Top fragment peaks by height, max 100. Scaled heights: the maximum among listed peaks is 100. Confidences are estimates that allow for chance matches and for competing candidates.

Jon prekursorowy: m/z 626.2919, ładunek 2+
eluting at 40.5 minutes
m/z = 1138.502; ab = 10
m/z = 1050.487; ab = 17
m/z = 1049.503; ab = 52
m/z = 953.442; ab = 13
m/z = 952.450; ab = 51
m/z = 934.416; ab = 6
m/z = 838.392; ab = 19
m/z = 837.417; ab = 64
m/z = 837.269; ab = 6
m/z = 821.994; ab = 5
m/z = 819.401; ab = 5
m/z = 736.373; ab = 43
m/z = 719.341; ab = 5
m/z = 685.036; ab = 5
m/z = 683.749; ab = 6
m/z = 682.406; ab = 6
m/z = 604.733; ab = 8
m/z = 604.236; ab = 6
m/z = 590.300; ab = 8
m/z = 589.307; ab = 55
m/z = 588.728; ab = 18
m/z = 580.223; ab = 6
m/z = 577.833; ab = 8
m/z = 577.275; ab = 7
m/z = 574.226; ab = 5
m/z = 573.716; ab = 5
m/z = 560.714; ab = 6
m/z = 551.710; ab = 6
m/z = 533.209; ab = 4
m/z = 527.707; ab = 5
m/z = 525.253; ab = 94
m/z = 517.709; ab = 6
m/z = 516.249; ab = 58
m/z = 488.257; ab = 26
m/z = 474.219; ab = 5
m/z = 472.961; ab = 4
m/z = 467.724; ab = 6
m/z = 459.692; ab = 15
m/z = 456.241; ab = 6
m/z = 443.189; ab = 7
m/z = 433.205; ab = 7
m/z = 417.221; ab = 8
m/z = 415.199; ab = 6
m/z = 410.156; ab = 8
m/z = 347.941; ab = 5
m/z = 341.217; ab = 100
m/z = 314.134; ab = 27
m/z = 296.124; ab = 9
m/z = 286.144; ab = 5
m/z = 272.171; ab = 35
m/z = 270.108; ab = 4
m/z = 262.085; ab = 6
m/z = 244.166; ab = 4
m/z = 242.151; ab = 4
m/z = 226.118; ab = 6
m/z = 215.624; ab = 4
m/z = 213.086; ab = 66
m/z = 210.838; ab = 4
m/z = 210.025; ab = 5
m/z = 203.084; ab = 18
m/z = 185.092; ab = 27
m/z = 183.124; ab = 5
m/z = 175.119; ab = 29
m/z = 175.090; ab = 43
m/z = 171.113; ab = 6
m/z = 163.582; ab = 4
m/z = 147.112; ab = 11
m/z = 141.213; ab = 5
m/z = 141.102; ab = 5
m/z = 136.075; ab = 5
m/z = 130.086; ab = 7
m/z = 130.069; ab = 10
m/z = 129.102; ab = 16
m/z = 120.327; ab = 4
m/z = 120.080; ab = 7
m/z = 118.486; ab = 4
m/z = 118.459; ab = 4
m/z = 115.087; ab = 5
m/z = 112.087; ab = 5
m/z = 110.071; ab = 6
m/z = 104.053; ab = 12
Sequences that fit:
#1 MAPDTFTAQNR: 99%
Mods: none
Chemical formula: C52H82N16O18S
Calculated mass: 1250.5714 Da
Cleavages seen: 8 of 10
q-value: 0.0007
Protein: DNA gyrase subunit A, chloroplastic/mitochondrial (AXG93_3218s1270, A0A176WHT3)
Position in protein: 657-667
Precursor neutral mass: 1250.569 Da
What each peak is: [(104.053, "immonium M"), (112.087, "immonium R-NH3"), (120.080, "immonium F"), (175.090, "a2"), (175.119, "y1"), (185.092, "int PD-CO"), (203.084, "b2"), (213.086, "int PD"), (296.124, "int PDT-H2O"), (314.134, "int PDT"), (417.221, "y3"), (467.724, "y8-H2O^2+"), (488.257, "y4"), (516.249, "y9-H2O^2+"), (525.253, "y9^2+"), (589.307, "y5"), (719.341, "y6-NH3"), (736.373, "y6"), (819.401, "y7-H2O"), (837.417, "y7"), (952.450, "y8"), (1049.503, "y9")]

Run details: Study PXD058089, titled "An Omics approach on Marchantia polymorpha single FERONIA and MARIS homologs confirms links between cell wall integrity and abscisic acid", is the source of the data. The material is from Marchantia polymorpha. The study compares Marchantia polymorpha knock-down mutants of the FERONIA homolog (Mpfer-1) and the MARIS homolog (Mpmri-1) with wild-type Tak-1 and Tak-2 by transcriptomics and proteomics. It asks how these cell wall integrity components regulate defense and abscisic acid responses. Experimental condition: run type: fraction series; material: thallus with rhizoids; pooled conditions: Tak-1, Tak-2, Mpfer-1, Mpmri-1; extract: strong cation exchange fractionation; fraction: SCX fraction 5. Cleaved with trypsin. Instrument: Q Exactive Plus, HCD.